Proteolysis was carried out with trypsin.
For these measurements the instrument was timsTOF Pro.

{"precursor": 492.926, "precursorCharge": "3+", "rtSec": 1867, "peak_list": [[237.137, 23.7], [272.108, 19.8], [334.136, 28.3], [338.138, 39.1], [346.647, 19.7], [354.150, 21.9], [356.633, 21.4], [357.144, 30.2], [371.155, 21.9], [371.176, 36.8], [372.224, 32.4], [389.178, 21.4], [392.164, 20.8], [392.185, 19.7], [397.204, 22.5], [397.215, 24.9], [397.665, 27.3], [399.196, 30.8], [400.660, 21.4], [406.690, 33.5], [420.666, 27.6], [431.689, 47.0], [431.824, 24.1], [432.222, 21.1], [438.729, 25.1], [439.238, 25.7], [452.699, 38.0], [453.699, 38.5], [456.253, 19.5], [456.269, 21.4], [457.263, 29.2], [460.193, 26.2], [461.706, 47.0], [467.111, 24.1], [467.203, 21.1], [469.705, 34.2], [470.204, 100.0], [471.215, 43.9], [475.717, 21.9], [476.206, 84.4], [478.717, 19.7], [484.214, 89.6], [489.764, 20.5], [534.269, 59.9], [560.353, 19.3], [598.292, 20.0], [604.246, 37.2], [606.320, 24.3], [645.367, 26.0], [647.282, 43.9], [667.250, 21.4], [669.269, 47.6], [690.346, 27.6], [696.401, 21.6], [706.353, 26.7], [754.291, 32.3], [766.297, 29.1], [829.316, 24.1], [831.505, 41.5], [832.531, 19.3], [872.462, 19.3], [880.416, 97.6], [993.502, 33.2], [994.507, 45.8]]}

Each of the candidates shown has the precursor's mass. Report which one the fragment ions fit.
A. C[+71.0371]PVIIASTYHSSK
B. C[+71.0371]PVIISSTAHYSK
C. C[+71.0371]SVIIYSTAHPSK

Choice B (C[+71.0371]PVIISSTAHYSK). The matched b and y ions number 4 for A, 8 for B and 0 for C.

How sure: firm
Fragment assignments: {"880.416": "y8", "534.269": "y4", "371.176": "b3", "993.502": "y9", "706.353": "y6", "397.204": "y3", "272.108": "b2", "872.462": "b8"}